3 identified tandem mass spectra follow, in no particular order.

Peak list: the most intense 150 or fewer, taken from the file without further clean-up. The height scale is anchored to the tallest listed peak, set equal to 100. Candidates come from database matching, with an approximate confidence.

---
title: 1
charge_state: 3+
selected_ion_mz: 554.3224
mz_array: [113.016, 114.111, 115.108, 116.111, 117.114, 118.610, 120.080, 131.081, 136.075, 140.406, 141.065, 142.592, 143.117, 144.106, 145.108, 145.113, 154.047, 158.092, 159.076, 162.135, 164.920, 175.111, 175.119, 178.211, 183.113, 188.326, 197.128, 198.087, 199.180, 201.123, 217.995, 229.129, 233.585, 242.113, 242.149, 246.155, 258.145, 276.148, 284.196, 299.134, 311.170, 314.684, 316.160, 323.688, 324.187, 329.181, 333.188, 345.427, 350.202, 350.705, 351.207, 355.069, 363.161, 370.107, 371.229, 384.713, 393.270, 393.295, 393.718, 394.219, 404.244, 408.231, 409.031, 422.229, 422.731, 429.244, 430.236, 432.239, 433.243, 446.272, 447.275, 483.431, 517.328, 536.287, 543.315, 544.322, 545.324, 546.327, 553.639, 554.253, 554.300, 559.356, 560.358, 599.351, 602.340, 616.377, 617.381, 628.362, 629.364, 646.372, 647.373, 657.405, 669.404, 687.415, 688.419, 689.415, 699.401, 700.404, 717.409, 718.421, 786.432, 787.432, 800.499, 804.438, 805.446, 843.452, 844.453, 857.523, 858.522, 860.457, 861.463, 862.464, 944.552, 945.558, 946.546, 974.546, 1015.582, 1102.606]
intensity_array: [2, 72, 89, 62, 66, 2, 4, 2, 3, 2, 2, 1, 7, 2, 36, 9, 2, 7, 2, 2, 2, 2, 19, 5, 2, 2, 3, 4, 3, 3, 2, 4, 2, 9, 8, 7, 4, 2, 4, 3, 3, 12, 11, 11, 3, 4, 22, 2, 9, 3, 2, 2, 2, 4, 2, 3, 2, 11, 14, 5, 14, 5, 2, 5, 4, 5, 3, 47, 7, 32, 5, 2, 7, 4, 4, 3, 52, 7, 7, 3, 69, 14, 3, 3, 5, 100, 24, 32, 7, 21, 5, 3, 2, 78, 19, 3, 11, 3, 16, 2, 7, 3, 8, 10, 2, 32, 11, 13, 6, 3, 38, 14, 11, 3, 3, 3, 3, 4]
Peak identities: 114.111 -> reporter ion, 115.108 -> reporter ion, 116.111 -> reporter ion, 117.114 -> reporter ion, 131.081 -> int(AS-CO), 141.065 -> int(AS-H2O), 145.108 -> whole tag, 158.092 -> y_1-NH3, 159.076 -> int(AS), 175.119 -> y_1, 183.113 -> int(LS-H2O), 201.123 -> int(LS), 229.129 -> y_2-NH3, 242.149 -> int(GLA), 246.155 -> y_2, 258.145 -> int(SGL), 276.148 -> b_1, 284.196 -> int(GLL), 316.160 -> y_3-NH3, 329.181 -> int(ASGL), 333.188 -> y_3, 371.229 -> int(GVIT), 404.244 -> a_3, 429.244 -> y_4-NH3, 432.239 -> b_3, 433.243 -> b_3+i, 446.272 -> y_4, 447.275 -> y_4+i, 517.328 -> a_4, 545.324 -> b_4, 546.327 -> b_4+i, 559.356 -> y_5, 560.358 -> y_5+i, 599.351 -> y_6-NH3, 616.377 -> y_6, 617.381 -> y_6+i, 628.362 -> b_5-H2O, 629.364 -> b_5-H2O+i, 646.372 -> b_5, 647.373 -> b_5+i, 669.404 -> y_7-H2O, 687.415 -> y_7, 688.419 -> y_7+i, 689.415 -> a_6, 699.401 -> b_6-H2O, 700.404 -> b_6-H2O+i, 717.409 -> b_6, 786.432 -> b_7-H2O, 787.432 -> b_7-H2O+i, 800.499 -> y_8, 804.438 -> b_7, 805.446 -> b_7+i, 843.452 -> b_8-H2O, 844.453 -> b_8-H2O+i, 857.523 -> y_9, 858.522 -> y_9+i, 861.463 -> b_8, 862.464 -> b_8+i, 944.552 -> y_10, 945.558 -> y_10+i, 946.546 -> a_9, 974.546 -> b_9, 1015.582 -> y_11, 1102.606 -> b_11
Call: [iTRAQ4plex]-MGVITASGLAGLLSAR
Est. probability: 99%
Runners-up: none close
Protein match: MICOS complex subunit Mic27 (Apool, Q78IK4); Organism: Mus musculus

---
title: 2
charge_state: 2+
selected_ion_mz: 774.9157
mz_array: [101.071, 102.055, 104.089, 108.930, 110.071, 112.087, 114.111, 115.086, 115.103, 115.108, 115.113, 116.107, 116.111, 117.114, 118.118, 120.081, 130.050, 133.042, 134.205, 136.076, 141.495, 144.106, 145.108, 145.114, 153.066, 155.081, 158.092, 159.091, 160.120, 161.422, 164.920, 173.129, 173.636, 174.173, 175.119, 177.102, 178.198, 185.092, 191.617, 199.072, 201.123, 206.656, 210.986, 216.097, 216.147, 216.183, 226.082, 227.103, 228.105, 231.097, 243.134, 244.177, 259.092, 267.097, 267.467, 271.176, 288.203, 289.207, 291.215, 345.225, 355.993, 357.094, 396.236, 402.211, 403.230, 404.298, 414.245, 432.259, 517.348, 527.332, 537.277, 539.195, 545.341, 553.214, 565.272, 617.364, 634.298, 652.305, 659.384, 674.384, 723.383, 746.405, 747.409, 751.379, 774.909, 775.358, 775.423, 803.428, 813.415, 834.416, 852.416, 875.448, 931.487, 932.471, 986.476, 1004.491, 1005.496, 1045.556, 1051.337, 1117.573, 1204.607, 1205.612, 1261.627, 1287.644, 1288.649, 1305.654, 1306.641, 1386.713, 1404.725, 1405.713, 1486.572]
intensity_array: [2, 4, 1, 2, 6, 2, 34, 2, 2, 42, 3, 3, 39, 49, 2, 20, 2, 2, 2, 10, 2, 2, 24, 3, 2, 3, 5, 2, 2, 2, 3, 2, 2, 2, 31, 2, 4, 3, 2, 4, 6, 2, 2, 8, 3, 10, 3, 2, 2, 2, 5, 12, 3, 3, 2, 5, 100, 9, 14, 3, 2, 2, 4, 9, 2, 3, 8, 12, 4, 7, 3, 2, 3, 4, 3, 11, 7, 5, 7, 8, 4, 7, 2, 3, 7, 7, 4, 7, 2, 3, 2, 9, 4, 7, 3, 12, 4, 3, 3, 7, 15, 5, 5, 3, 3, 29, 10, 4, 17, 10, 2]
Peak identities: 102.055 -> immonium E, 112.087 -> immonium R-NH3, 114.111 -> reporter ion, 115.103 -> reporter ion, 115.108 -> reporter ion, 115.113 -> reporter ion, 116.107 -> reporter ion, 116.111 -> reporter ion, 117.114 -> reporter ion, 118.118 -> reporter ion+i, 145.108 -> whole tag, 158.092 -> y_1-NH3, 173.129 -> int(SL-CO), 175.119 -> y_1, 201.123 -> int(SL), 216.183 -> a_1, 231.097 -> int(EE-CO), 243.134 -> int(LE), 244.177 -> b_1, 259.092 -> int(EE), 271.176 -> y_2-NH3, 288.203 -> y_2, 289.207 -> y_2+i, 345.225 -> b_2, 403.230 -> y_3, 414.245 -> b_3-H2O, 432.259 -> b_3, 517.348 -> a_4, 527.332 -> b_4-H2O, 545.341 -> b_4, 617.364 -> y_5, 674.384 -> b_5, 746.405 -> y_6, 747.409 -> y_6+i, 803.428 -> b_6, 875.448 -> y_7, 932.471 -> b_7, 986.476 -> y_8-H2O, 1004.491 -> y_8, 1005.496 -> y_8+i, 1045.556 -> b_8, 1117.573 -> y_9, 1204.607 -> y_10, 1205.612 -> y_10+i, 1261.627 -> b_10, 1287.644 -> y_11-H2O, 1288.649 -> y_11-H2O+i, 1305.654 -> y_11
Call: [iTRAQ4plex]-VTSLEEELTDLR
Est. probability: 99%
Runners-up: none close
Protein match: FK506-binding protein 15 (Fkbp15, Q6P9Q6); Organism: Mus musculus

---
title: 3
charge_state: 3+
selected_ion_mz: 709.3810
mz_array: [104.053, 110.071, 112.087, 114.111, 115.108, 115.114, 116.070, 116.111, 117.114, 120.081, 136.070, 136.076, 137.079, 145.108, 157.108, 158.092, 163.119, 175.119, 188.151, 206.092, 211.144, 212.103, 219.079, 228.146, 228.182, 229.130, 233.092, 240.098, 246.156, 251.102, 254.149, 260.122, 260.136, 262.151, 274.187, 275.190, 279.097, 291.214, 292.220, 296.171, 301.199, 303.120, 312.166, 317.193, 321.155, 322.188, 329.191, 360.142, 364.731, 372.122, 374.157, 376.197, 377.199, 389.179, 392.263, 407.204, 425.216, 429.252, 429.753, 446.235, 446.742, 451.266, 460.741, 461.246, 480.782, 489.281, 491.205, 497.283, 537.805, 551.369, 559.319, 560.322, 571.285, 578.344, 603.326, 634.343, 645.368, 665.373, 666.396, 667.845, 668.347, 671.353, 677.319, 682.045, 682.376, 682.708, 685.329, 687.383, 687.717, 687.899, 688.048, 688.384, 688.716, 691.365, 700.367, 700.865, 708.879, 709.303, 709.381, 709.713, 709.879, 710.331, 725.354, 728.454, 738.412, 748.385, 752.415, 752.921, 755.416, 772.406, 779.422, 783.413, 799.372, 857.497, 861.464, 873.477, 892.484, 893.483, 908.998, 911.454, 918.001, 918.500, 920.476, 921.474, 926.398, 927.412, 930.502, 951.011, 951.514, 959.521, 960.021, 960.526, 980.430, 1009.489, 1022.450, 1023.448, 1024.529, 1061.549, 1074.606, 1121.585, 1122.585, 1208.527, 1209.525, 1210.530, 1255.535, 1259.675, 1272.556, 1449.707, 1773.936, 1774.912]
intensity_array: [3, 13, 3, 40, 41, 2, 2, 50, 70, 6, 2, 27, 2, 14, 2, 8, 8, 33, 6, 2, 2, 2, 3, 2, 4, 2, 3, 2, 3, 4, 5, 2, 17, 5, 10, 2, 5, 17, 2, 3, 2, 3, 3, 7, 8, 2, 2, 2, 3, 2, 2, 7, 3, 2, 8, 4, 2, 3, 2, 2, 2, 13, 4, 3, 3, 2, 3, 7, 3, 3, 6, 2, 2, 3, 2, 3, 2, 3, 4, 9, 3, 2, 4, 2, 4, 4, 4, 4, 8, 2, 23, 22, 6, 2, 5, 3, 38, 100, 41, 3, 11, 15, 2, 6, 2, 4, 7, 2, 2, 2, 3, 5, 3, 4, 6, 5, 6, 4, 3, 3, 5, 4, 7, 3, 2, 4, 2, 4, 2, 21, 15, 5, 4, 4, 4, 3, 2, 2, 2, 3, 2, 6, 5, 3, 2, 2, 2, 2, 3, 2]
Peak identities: 104.053 -> immonium M, 112.087 -> immonium R-NH3, 114.111 -> reporter ion, 115.108 -> reporter ion, 115.114 -> reporter ion, 116.111 -> reporter ion, 117.114 -> reporter ion, 145.108 -> whole tag, 157.108 -> y_1-H2O, 158.092 -> y_1-NH3, 175.119 -> y_1, 228.146 -> y_2-H2O, 229.130 -> y_2-NH3, 246.156 -> y_2, 317.193 -> y_3, 446.235 -> y_4, 480.782 -> y_7²⁺, 537.805 -> y_8²⁺, 559.319 -> y_5, 560.322 -> y_5+i, 603.326 -> y_9²⁺, 667.845 -> y_10²⁺, 668.347 -> y_10²⁺+i, 688.048 -> precursor-CH4SO³⁺, 688.384 -> precursor-CH4SO³⁺+i, 688.716 -> precursor-CH4SO³⁺+2i, 709.381 -> precursor³⁺, 709.713 -> precursor³⁺+i, 725.354 -> y_11²⁺, 728.454 -> b_4-CH4SO, 857.497 -> b_5-CH4SO, 861.464 -> y_12²⁺, 908.998 -> y_13-H2O²⁺, 918.001 -> y_13²⁺, 918.500 -> y_13²⁺+i, 1074.606 -> y_8, 1449.707 -> y_11
Call: [iTRAQ4plex]-M[Oxidation]LK[iTRAQ4plex]DEMNK[iTRAQ4plex]EIEAAR
Est. probability: 99%
Runners-up: none close
Protein match: Outer dense fiber protein 2 (Odf2, A3KGV1); Organism: Mus musculus

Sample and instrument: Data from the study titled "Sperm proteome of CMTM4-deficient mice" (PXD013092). Species: Mus musculus. Experimental condition: material: sperm; itraq mix: Cmtm4 knockout and wild type. Proteolysis was carried out with trypsin. Note that the instrument was Q Exactive.